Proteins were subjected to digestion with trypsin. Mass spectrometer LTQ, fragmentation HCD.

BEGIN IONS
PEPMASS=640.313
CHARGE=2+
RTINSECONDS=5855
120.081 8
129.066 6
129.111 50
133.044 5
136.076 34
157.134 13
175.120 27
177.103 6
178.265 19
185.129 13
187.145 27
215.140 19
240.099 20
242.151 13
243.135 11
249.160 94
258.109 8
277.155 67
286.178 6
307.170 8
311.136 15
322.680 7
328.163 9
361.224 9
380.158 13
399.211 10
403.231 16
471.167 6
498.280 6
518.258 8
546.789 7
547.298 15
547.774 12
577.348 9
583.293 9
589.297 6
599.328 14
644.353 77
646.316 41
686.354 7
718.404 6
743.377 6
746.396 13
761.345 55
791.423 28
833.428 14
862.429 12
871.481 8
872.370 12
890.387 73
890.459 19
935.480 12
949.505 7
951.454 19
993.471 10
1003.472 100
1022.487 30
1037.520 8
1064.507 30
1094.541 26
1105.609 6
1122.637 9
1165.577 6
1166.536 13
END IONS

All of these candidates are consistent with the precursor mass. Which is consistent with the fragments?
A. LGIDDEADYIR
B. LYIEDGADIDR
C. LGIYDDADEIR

The answer is B. How many b and y ions does each candidate match? 2 for A, 10 for B and 2 for C.

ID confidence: high, 99%
Annotated peaks:
- 1003.472: y9
- 249.160: a2
- 890.387: y8
- 277.155: b2
- 761.345: y7
- 646.316: y6
- 136.076: Y immonium
- 175.120: y1
- 215.140: int IE-28
- 403.231: y3
- 1166.536: y10
- 872.370: y8-18
- 243.135: int IE
- 518.258: y4
- 129.066: int GA
- 589.297: y5